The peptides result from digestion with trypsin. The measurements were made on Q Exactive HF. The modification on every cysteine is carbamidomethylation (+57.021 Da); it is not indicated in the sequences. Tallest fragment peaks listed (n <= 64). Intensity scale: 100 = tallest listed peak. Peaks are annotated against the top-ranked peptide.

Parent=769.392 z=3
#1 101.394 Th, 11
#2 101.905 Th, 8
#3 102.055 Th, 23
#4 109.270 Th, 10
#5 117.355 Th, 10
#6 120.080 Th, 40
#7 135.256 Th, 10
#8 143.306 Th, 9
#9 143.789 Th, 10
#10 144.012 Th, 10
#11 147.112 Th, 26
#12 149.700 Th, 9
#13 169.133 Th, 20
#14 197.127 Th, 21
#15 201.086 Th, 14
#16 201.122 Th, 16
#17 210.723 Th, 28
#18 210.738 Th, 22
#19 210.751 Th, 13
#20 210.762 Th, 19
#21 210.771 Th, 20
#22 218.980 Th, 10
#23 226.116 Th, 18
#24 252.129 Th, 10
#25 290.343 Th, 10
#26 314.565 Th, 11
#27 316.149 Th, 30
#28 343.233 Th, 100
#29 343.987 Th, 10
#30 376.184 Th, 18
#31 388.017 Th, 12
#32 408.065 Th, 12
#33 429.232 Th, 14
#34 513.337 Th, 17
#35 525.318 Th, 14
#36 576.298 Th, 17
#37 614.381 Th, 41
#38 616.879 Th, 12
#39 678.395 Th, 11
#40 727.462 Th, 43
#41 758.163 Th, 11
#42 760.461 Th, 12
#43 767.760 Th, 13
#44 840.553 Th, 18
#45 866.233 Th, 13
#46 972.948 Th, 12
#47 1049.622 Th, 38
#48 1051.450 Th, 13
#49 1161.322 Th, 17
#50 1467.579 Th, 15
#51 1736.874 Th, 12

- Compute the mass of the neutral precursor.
  2305.154 Da, which is the difference m/z − 1.00728 multiplied by 3.

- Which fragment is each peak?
  147.11 = y1+; 343.23 = y3+; 513.34 = y5+; 614.38 = y6+; 727.46 = y7+; 840.55 = y8+; 201.12 = b2+; 316.15 = b3+; 429.23 = b4+; 576.30 = b5+; 376.18 = DIF internal; 102.06 = E immonium; 120.08 = F immonium

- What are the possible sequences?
  LSDIFCANESEAELLTGIPVK
Confidence: near certain
Alternative assignments: -